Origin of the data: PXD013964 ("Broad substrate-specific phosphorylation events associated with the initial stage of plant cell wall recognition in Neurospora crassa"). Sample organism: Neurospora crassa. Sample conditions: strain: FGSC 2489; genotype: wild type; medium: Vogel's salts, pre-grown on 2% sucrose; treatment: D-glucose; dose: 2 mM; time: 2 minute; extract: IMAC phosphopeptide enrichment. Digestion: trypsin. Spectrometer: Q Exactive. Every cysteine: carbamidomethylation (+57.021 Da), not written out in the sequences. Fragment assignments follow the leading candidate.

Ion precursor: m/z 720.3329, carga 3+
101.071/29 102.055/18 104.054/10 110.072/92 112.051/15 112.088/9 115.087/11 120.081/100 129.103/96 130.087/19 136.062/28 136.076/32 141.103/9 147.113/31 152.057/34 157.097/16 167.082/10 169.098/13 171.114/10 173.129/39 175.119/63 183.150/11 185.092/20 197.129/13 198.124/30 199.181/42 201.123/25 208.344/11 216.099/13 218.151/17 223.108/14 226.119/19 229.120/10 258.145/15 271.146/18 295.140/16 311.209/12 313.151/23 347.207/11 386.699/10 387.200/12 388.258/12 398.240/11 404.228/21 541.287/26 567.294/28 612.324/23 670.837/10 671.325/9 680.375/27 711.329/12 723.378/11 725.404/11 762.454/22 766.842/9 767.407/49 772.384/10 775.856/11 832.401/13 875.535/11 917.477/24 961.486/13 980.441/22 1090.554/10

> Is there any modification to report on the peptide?
Modified: yes (phosphorylation on S3).

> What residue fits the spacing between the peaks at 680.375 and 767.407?
Here the gap is 87.032, a match for serine (S) with its residue mass of 87.032.

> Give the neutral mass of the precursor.
2157.977 Da, from (m/z − 1.00728) × 3.

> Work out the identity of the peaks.
102.06 -> imm E, 104.05 -> imm M, 110.07 -> imm H, 112.09 -> imm R-17, 136.08 -> imm Y, 173.13 -> a2, 175.12 -> y1, 201.12 -> b2, 258.15 -> internal-SLG, 347.21 -> y3, 398.24 -> b4-98, 567.29 -> y5, 680.38 -> y6, 711.33 -> y13^2+, 766.84 -> y14-18^2+, 767.41 -> y7, 775.86 -> y14^2+, 832.40 -> y15^2+, 961.49 -> y9

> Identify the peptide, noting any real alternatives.
* TVS[Phospho]KIEAMEEGHSLGYATR (probable)
* T[Phospho]VSKIEAMEEGHSLGYATR (outside chance)
The fragments leave the site open.

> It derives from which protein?
Cholesterol oxidase (NCU01193, Q1K844), residues 722 to 740.

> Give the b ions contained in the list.
b2.

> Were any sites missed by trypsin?
Yes: after K4 (1 in all).

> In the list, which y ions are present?
y1, y3, y5, y6, y7, y9, y13, y14 and y15.